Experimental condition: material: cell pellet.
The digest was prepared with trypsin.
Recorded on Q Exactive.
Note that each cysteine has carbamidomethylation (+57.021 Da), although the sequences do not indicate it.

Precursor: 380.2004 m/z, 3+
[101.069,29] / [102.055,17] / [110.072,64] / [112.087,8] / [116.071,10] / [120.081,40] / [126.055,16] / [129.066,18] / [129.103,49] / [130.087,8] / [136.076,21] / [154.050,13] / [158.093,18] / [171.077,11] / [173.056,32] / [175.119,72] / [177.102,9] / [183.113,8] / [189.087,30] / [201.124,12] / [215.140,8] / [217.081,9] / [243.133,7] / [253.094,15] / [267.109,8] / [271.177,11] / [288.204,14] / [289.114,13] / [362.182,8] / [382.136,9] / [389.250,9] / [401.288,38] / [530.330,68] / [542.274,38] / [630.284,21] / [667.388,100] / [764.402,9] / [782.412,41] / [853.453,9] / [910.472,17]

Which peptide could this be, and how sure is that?
IDGADHELIR
Match confidence: almost certain, 99%
Alternatives: none

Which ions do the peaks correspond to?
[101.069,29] [int GA-CO] / [102.055,17] [imm E] / [110.072,64] [imm H] / [112.087,8] [imm R-NH3] / [116.071,10] [n/a] / [120.081,40] [n/a] / [126.055,16] [n/a] / [129.066,18] [int GA] / [129.103,49] [n/a] / [130.087,8] [n/a] / [136.076,21] [n/a] / [154.050,13] [n/a] / [158.093,18] [y1-NH3] / [171.077,11] [n/a] / [173.056,32] [int DG] / [175.119,72] [y1] / [177.102,9] [n/a] / [183.113,8] [n/a] / [189.087,30] [n/a] / [201.124,12] [a2] / [215.140,8] [int EL-CO] / [217.081,9] [n/a] / [243.133,7] [int EL] / [253.094,15] [int DH] / [267.109,8] [int HE] / [271.177,11] [y2-NH3] / [288.204,14] [y2] / [289.114,13] [n/a] / [362.182,8] [n/a] / [382.136,9] [int DHE] / [389.250,9] [n/a] / [401.288,38] [y3] / [530.330,68] [y4] / [542.274,38] [n/a] / [630.284,21] [n/a] / [667.388,100] [y5] / [764.402,9] [y6-H2O] / [782.412,41] [y6] / [853.453,9] [y7] / [910.472,17] [y8]

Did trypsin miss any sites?
Count: 0.

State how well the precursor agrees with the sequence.
By calculation the m/z is 380.1999, which means an error of +1.3 ppm.